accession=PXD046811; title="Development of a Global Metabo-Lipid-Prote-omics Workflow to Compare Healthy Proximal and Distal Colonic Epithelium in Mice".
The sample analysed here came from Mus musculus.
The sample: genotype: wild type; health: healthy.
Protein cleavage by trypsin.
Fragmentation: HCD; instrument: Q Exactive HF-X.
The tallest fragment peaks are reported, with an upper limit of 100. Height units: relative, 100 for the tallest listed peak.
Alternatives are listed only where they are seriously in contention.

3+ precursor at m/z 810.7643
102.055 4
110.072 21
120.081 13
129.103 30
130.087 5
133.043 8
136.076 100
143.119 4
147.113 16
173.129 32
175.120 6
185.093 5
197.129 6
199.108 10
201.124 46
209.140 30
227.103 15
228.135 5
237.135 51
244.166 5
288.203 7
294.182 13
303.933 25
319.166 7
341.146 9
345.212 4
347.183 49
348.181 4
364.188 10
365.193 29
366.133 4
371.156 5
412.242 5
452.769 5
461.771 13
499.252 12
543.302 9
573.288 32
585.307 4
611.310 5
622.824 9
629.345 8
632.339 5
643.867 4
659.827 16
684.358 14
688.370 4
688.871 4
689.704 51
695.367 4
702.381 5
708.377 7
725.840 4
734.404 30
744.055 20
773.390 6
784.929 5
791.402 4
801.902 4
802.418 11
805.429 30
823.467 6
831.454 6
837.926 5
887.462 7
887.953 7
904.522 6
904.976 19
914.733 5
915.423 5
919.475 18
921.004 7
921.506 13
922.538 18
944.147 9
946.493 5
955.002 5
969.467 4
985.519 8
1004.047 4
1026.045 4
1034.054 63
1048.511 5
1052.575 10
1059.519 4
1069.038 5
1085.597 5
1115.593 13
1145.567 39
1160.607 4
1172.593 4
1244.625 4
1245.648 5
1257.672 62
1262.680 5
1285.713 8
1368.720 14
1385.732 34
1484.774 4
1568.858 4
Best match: SLYPEGSKPVKVPENPPSMVFK, probability 99%
Modifications: none; Molecular formula: C112H176N26O32S; Share of listed intensity explained: 47%; Cleavages seen: 14 of 21; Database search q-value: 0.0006; Protein: Transgelin (Tagln, P37804); Specificity: one end was not made by the enzyme
Fragment assignments: imm E at 102.06, imm F at 120.08, y1-H2O at 129.10, y1-NH3 at 130.09, imm Y at 136.08, y1 at 147.11, a2 at 173.13, y3^2 at 197.13, b2 at 201.12, y2 at 294.18, PEN internal at 341.15, b3 at 364.19, PEGS internal at 371.16, PEGSK internal at 499.25, y10^2 at 573.29, b11-NH3^2 at 585.31, y11^2 at 622.82, y19^3 at 689.70, y6 at 708.38, y20^3 at 744.06, y14^2 at 784.93, y7 at 805.43, y8 at 919.48, y17^2 at 921.00, y17^2 iso1 at 921.51, y18^2 at 985.52, y19^2 at 1034.05, y9 at 1048.51, y20^2 at 1115.59, y10 at 1145.57, y11 at 1244.63, b12 at 1285.71, y14 at 1568.86